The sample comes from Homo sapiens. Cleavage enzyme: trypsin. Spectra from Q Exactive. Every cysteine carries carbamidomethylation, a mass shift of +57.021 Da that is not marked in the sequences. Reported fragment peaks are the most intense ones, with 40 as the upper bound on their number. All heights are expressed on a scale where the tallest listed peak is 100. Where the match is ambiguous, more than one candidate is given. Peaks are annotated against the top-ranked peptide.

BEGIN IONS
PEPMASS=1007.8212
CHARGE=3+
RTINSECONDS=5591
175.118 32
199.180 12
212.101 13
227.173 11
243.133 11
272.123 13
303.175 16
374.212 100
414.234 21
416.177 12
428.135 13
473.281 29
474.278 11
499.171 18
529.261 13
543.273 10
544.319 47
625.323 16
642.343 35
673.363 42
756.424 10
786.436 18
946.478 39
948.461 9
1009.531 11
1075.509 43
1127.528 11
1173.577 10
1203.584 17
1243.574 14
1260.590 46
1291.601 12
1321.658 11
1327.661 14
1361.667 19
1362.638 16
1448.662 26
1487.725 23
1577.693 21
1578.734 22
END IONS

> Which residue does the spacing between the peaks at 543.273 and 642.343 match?
It works out to 99.070, which fits valine (V) (residue mass 99.068).

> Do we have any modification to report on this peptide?
Modifications to report: none.

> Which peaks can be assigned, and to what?
  175.12 y1
  303.18 y2
  374.21 y3
  473.28 y4
  544.32 y5
  673.36 y6
  786.44 y7
  946.48 y8
  1075.51 y9
  1203.58 y10
  1260.59 y11
  1361.67 y12
  1448.66 y13
  1577.69 y14
  227.17 b2
  543.27 b5
  642.34 b6
  529.26 y9-H2O++
  1243.57 y11-NH3
  625.32 b6-NH3
  1127.53 b10-H2O
  1327.66 b12-H2O
  199.18 a2
  243.13 internal IE
  414.23 internal SNVI
  416.18 internal DSNV

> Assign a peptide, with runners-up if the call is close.
LLDSNVIECTLSVESTGQECLEAVAQR
Certainty: high, 99%

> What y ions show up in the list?
y1, y2, y3, y4, y5, y6, y7, y8, y9, y10, y11, y12, y13 and y14.

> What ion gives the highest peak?
That peak, m/z 374.212, is y3: the last 3 residues (AQR), charge 1+.